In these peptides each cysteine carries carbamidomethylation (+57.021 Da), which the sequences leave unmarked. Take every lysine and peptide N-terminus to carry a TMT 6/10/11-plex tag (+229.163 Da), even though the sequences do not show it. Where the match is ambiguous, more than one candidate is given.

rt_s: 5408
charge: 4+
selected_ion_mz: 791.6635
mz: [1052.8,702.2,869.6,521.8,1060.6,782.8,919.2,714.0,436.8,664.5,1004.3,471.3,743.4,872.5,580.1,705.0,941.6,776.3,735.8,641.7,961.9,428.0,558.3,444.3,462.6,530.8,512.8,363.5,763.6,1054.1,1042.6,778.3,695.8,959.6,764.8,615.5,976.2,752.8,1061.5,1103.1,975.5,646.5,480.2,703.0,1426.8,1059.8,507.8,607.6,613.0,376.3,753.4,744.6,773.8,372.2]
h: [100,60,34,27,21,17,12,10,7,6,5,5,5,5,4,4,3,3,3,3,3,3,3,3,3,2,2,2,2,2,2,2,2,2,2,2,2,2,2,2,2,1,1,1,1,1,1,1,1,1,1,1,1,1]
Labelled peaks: 444.3 b2; 521.8 b8-H2O^2; 530.8 b8^2; 558.3 b3; 580.1 y13^3; 702.2 y17^3; 705.0 b12-H2O^2; 714.0 b12^2; 735.8 y18^3; 763.6 y11^2; 869.6 y13^2; 919.2 y14^2; 941.6 b7-H2O; 959.6 b7; 1004.3 y16^2; 1052.8 y17^2; 1060.6 b8; 1061.5 b8+i; 1426.8 b12
First choice: DVNGQESTPGIVPDAVQVHTEEQQK
Chance of being right: 99%
Calculated monoisotopic mass: 3162.6199 Da; Error: +1.6 ppm; Cleavages seen: 8 of 24; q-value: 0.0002; Protein match: Histone-lysine N-methyltransferase 2C (KMT2C, Q8NEZ4); Stretches of unproven order: D1-V2, G4-S7, G10-I11, P13-D14, A15-K25

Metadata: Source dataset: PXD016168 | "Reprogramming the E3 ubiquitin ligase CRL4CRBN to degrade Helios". Taxonomy: Homo sapiens. Sample conditions: run type: fraction series; strain: Jurkat; material: cells; health: T-cell acute lymphoblastic leukemia cell line; time: 4 hours; tmt channels: vehicle (DMSO) x3, ALV1 1 µM, ALV2 1 µM; fraction: 20. Digested with trypsin. Note that the data were acquired on Orbitrap Fusion Lumos with CID fragmentation. Expect fragment mass errors of up to 0.5 m/z.